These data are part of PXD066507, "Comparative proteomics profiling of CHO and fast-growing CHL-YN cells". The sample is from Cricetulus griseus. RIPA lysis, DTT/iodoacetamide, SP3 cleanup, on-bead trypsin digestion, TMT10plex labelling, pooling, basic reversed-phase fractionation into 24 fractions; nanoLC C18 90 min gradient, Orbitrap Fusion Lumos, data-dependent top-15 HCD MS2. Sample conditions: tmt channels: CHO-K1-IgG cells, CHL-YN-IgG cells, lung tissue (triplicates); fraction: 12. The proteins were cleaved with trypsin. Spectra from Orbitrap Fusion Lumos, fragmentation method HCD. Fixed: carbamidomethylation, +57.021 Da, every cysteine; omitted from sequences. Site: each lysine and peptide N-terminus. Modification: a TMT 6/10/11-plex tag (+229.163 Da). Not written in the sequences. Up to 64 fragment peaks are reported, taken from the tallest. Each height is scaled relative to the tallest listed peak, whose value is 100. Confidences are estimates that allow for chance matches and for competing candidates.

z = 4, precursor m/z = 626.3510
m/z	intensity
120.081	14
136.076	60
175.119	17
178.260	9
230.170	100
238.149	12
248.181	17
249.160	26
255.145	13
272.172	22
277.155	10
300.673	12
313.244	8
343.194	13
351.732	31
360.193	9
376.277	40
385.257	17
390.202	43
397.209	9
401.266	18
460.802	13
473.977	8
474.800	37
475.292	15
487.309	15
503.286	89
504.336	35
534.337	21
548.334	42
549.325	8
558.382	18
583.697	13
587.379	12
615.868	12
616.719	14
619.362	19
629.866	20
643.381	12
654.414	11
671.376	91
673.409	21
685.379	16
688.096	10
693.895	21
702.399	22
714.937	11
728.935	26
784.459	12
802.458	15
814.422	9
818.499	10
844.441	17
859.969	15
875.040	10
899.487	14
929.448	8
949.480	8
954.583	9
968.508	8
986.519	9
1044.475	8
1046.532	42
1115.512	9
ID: CIPALDSLKPSNEDQK
Certainty: 0.99
PTMs: only the fixed ones; Formula: C100[13C]12H187N24[15N]3O34S; Mass error: -0.8 ppm; Bonds covered: 12 of 15; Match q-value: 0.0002; Measured neutral mass: 2501.375 Da; Residues whose order the peaks leave open: P3-A4, S11-E13
Peak annotations:
120.081	14	?
136.076	60	?
175.119	17	?
178.260	9	?
230.170	100	tag ion
238.149	12	?
248.181	17	?
249.160	26	?
255.145	13	?
272.172	22	?
277.155	10	?
300.673	12	?
313.244	8	?
343.194	13	?
351.732	31	?
360.193	9	?
376.277	40	y1
385.257	17	?
390.202	43	b1
397.209	9	internal-PALD
401.266	18	?
460.802	13	?
473.977	8	?
474.800	37	?
475.292	15	a2
487.309	15	y2-NH3
503.286	89	b2
504.336	35	y2
534.337	21	?
548.334	42	?
549.325	8	?
558.382	18	internal-SLK
583.697	13	?
587.379	12	?
615.868	12	?
616.719	14	?
619.362	19	y3
629.866	20	?
643.381	12	a4
654.414	11	?
671.376	91	b4
673.409	21	internal-DSLK
685.379	16	?
688.096	10	?
693.895	21	?
702.399	22	y8(2+)
714.937	11	?
728.935	26	b9(2+)
784.459	12	b5
802.458	15	y10(2+)
814.422	9	?
818.499	10	?
844.441	17	y5-H2O
859.969	15	y11(2+)
875.040	10	?
899.487	14	b6
929.448	8	?
949.480	8	y6
954.583	9	?
968.508	8	b7-H2O
986.519	9	b7
1044.475	8	?
1046.532	42	y7
1115.512	9	?